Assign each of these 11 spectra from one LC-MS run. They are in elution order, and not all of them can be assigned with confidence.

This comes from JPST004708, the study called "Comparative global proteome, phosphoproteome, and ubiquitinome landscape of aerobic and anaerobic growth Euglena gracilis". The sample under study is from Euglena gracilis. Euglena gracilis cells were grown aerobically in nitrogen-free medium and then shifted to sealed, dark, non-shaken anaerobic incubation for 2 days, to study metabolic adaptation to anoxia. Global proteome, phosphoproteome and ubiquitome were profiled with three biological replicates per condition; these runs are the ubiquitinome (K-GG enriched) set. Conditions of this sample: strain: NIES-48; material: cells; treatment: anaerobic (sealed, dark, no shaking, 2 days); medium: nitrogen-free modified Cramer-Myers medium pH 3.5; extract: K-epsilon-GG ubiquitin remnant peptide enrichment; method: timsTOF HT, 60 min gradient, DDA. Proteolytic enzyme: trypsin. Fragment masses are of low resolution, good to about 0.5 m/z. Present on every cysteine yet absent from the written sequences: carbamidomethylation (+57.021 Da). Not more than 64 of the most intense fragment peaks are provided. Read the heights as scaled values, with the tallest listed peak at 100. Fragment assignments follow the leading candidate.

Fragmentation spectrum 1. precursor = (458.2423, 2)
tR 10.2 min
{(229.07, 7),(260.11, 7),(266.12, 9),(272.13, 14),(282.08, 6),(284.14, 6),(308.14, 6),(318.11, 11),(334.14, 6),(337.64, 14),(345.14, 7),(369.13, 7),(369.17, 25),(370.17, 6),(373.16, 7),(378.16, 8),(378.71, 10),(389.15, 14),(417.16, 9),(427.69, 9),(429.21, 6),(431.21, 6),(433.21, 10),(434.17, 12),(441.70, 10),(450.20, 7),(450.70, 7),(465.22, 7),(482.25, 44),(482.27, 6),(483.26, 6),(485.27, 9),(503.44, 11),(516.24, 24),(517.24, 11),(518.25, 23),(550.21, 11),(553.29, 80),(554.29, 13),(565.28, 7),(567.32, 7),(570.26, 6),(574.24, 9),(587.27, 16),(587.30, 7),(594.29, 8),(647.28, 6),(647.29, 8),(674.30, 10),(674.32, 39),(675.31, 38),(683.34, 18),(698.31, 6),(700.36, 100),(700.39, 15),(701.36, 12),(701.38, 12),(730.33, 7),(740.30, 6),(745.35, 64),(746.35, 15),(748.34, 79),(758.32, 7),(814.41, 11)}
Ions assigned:
- b3-H2O, 345.14
- y3, 369.17
- y3 isotope, 370.17
- b4-NH3, 417.16
- b4, 434.17
- y4-NH3, 465.22
- y4, 482.25
- y5, 553.29
- y5 isotope, 554.29
- b6-NH3, 587.27
- y6-NH3, 683.34
- y6, 700.36
- y7, 814.41
Peptide call: TNFAIGHR [good, 90%]
Precursor error: -2.4 ppm
Cleavages seen: 5 of 7
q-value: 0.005
Neutral mass: 914.470 Da

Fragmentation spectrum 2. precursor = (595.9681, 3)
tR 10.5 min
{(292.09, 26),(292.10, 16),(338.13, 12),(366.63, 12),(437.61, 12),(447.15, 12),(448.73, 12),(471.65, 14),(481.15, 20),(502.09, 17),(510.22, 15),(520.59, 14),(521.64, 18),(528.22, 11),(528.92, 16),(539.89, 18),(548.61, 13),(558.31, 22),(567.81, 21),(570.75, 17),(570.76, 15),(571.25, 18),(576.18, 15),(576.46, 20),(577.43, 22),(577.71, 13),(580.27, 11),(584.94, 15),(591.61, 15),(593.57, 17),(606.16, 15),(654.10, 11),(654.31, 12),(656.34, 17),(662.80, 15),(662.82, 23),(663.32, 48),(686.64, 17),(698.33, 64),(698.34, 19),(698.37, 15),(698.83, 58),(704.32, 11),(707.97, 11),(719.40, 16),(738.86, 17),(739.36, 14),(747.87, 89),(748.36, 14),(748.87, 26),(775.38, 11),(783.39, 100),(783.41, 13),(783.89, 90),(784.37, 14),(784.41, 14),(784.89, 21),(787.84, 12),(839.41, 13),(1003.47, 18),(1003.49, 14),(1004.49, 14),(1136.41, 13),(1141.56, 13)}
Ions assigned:
- b3, 292.09
- y9++, 570.75
- y11++, 663.32
- y12++, 698.33
- y13++, 747.87
- y14++, 783.89
- y8, 1003.47
Peptide call: GYAVAALHGDK(gg)SQQAR [good, 90%]
Precursor error: -5.2 ppm
Cleavages seen: 6 of 15
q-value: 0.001
Neutral mass: 1784.882 Da

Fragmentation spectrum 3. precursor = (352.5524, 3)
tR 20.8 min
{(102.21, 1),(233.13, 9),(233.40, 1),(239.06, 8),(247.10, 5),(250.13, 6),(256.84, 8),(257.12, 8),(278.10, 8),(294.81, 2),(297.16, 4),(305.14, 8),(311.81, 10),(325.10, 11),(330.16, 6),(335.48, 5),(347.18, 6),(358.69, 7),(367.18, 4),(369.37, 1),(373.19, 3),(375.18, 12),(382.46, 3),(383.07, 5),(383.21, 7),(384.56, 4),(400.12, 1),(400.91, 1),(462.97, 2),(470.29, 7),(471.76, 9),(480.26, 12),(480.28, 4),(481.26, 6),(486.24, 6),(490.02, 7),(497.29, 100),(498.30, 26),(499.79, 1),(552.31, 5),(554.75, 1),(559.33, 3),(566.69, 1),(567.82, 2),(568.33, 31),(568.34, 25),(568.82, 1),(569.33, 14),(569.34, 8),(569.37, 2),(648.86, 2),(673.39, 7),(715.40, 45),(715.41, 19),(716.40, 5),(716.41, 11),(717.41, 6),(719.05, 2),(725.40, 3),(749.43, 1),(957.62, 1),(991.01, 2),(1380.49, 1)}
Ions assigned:
- y6++, 358.69
- y3-NH3, 383.21
- b5-H2O, 470.29
- y9++, 471.76
- y4-NH3, 480.26
- y4, 497.29
- y4 isotope, 498.30
- b6, 559.33
- y5, 568.33
- y6, 715.40
Peptide call: LGGIFAPKPR [fair, 80%]
Neutral mass: 1054.635 Da

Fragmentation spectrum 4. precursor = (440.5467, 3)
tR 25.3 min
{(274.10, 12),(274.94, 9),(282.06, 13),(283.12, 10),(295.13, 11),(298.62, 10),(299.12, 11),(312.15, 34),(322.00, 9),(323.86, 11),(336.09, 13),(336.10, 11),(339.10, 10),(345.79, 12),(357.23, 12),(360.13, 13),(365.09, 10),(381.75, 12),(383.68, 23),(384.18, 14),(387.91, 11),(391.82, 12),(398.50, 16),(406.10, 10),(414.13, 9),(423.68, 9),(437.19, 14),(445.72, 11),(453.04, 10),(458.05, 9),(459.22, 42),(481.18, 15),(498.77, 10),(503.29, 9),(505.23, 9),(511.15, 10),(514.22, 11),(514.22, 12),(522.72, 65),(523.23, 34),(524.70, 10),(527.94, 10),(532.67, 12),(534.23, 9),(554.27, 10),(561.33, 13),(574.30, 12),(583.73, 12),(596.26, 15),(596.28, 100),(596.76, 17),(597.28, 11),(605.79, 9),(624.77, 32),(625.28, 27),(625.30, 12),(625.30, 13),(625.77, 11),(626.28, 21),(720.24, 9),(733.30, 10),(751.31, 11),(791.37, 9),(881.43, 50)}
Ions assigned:
- y2, 312.15
- y6++, 383.68
- y3, 459.22
- y8++, 522.72
- b5, 554.27
- y4, 596.28
- y10++, 624.77
- y7, 881.43
Peptide call: AGFYDGLHFHR [firm, 99%]
Precursor error: -1.8 ppm
Cleavages seen: 7 of 10
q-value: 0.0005
Neutral mass: 1318.618 Da

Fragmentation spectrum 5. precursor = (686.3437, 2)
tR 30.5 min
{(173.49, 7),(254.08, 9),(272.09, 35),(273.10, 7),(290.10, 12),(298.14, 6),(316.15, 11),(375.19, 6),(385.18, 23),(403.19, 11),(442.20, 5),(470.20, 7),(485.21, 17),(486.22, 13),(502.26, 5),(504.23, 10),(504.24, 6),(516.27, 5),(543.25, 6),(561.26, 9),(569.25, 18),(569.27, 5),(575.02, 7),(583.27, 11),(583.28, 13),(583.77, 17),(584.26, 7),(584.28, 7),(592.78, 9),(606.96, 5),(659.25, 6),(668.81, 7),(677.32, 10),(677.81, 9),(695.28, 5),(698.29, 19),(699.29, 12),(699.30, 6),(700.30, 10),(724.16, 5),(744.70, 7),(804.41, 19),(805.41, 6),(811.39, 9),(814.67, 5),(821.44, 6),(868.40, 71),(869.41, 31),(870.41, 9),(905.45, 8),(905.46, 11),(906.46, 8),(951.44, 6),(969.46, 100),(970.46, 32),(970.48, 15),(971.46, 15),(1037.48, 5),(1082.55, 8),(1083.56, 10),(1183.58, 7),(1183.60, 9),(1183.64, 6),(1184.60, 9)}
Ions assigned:
- b3-H2O, 272.09
- b3, 290.10
- a4, 375.19
- b4-H2O, 385.18
- b4, 403.19
- y8++, 485.21
- b5, 504.23
- b6-H2O, 543.25
- b6, 561.26
- y4, 569.25
- y10-H2O++, 583.28
- y10++, 592.78
- prec-H2O++, 677.32
- y5, 698.29
- y5 isotope, 699.29
- y6, 811.39
- y7, 868.40
- y7 isotope, 869.41
- y8-H2O, 951.44
- y8, 969.46
- y8 isotope, 970.46
- y9, 1082.55
- y10, 1183.60
Peptide call: STTITGLEM(ox)FQK [firm, 99%]
Precursor error: -1.7 ppm
Cleavages seen: 7 of 11
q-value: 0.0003
Neutral mass: 1370.673 Da

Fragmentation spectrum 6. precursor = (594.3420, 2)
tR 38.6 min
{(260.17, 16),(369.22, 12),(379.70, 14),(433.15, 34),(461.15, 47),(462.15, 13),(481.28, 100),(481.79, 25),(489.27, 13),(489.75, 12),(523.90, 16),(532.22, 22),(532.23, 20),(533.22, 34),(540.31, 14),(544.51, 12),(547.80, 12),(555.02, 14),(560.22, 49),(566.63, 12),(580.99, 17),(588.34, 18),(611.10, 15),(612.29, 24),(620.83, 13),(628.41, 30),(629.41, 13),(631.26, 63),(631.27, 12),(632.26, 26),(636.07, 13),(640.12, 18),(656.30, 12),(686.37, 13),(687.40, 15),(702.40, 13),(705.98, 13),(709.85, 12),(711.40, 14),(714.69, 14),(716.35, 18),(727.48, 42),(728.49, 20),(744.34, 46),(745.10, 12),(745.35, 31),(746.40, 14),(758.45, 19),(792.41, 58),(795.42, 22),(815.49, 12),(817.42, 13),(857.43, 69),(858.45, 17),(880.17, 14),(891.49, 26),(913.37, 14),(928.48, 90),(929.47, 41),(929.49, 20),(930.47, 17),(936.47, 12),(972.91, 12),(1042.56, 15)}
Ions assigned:
- y2, 260.17
- a4 or y8++, 433.15
- b4, 461.15
- b4 isotope, 462.15
- y9++, 481.28
- a5, 532.23
- y5-NH3, 540.31
- b5, 560.22
- y6, 628.41
- y6 isotope, 629.41
- b6, 631.26
- a7, 716.35
- y7, 727.48
- y7 isotope, 728.49
- b7, 744.34
- b8, 857.43
- b8 isotope, 858.45
- b9, 928.48
- b9 isotope, 929.47
Peptide call: (pyro)-QDPHVAILAIK [firm, 99%]
Precursor error: -1.3 ppm
Cleavages seen: 7 of 10
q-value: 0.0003
Neutral mass: 1186.669 Da

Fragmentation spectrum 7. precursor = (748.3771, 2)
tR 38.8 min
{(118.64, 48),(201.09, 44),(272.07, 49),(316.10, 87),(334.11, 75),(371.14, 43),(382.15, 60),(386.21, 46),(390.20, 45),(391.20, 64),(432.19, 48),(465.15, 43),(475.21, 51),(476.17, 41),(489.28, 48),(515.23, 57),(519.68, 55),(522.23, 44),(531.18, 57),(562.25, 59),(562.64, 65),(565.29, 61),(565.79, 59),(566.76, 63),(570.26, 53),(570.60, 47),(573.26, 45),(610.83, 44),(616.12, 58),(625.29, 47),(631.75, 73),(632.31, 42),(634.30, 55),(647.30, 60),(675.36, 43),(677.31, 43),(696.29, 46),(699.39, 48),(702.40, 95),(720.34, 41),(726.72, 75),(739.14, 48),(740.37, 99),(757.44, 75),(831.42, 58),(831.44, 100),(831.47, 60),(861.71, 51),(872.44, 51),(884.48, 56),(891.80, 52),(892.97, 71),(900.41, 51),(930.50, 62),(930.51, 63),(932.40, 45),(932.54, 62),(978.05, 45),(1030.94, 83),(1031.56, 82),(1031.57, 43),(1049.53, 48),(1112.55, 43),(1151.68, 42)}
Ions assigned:
- b3-H2O, 316.10
- b3, 334.11
- y4, 390.20
- b4, 465.15
- y5, 489.28
- b6-H2O, 647.30
- y7, 702.40
- prec-H2O++, 739.14
- y8, 831.44
- y9, 930.51
- y10, 1031.56
Peptide call: EFGMTVENVVATAK [good, 90%]
Precursor error: +0.5 ppm
Cleavages seen: 7 of 13
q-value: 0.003
Neutral mass: 1494.740 Da

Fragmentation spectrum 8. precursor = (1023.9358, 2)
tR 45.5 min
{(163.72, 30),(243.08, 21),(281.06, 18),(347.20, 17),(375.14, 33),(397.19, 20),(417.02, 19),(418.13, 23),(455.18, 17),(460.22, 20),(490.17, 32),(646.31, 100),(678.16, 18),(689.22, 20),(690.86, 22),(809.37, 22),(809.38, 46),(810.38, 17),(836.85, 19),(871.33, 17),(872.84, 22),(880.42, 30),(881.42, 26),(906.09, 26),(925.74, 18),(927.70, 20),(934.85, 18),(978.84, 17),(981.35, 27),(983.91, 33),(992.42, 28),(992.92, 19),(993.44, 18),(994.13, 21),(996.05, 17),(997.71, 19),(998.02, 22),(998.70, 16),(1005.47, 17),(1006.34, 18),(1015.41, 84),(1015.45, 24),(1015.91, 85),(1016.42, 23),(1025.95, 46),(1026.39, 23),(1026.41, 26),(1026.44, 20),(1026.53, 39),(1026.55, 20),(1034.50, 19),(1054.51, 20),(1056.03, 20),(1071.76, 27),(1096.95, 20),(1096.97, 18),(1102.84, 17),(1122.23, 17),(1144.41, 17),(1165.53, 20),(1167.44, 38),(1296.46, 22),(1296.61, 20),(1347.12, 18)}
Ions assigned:
- a3, 347.20
- b3, 375.14
- y4, 460.22
- b4, 490.17
- y5, 646.31
- a6, 678.16
- b6-NH3, 689.22
- y6, 809.38
- y6 isotope, 810.38
- y13++, 836.85
- y7, 880.42
- b8, 981.35
- prec-NH3++, 1015.91
- b9, 1167.44
Peptide call: M(ox)NLDTDM(ox)QWAYWDGLR [good, 90%]
Precursor error: -2.0 ppm
Cleavages seen: 7 of 15
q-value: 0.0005
Neutral mass: 2045.857 Da

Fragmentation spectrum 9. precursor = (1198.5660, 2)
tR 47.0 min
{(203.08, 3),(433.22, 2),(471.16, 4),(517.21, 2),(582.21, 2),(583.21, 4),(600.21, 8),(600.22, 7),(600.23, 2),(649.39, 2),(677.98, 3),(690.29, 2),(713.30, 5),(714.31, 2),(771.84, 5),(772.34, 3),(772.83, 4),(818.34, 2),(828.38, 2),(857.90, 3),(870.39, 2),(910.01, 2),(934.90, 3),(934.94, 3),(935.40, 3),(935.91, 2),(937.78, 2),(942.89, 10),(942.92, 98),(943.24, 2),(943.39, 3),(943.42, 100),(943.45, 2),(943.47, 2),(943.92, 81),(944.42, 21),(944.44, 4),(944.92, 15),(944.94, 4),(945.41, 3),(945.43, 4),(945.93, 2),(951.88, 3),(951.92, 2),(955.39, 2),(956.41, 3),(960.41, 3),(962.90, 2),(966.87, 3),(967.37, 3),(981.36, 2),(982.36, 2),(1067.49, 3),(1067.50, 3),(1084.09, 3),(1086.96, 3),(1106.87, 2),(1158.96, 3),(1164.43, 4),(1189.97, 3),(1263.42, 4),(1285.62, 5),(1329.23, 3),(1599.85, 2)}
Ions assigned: no ion series assigned
Peptide call: not identified
Neutral mass: 2395.117 Da

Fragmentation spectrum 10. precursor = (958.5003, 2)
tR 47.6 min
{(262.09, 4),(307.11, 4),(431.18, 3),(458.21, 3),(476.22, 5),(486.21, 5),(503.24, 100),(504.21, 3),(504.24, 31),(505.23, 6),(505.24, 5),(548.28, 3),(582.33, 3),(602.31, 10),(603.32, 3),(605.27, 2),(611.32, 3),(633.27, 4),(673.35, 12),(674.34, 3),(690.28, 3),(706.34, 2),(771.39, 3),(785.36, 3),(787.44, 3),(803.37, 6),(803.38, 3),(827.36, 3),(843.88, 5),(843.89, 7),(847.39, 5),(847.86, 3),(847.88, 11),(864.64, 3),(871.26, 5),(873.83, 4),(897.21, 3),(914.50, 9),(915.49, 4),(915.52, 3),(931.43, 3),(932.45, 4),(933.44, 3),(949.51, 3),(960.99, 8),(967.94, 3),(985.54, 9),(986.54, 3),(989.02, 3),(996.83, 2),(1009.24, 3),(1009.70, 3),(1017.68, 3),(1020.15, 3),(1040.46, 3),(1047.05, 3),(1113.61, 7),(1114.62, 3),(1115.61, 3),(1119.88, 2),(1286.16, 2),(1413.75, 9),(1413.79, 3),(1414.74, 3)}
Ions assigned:
- b3, 262.09
- y2, 307.11
- a5, 476.22
- y4, 503.24
- b5, 504.21
- y5, 602.31
- y5 isotope, 603.32
- a6, 605.27
- b6, 633.27
- y6, 673.35
- y6 isotope, 674.34
- b7, 690.28
- y14++, 771.39
- b8-H2O, 785.36
- b8, 803.37
- y16-H2O++ or y16-NH3++, 847.88
- y8, 914.50
- y8 isotope, 915.49
- b9, 931.43
- prec-H2O++, 949.51
- y9, 985.54
- y9 isotope, 986.54
- y10, 1113.61
- y10 isotope, 1114.62
- b14, 1413.75
Peptide call: GFGLEEGLQAQLAVPVCK [firm, 99%]
Precursor error: -0.7 ppm
Cleavages seen: 12 of 17
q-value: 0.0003
Neutral mass: 1914.986 Da

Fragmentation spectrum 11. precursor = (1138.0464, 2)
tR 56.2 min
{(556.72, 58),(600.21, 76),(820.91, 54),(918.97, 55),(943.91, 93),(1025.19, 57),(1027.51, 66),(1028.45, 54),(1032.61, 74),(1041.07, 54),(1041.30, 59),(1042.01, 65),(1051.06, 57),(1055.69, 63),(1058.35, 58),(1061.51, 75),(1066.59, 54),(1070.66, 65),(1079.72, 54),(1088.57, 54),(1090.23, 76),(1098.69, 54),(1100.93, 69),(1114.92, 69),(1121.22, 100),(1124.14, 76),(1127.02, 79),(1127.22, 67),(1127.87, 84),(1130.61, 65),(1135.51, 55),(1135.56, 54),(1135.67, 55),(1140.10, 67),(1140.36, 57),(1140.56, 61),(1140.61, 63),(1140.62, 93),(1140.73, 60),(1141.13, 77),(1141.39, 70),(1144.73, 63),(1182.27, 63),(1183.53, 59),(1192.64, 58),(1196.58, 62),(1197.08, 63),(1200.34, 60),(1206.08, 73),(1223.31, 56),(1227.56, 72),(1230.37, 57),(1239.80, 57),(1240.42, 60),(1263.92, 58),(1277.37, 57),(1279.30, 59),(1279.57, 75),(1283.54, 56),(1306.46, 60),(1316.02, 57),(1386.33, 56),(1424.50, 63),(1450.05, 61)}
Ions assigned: no ion series assigned
Peptide call: no confident match
Neutral mass: 2274.078 Da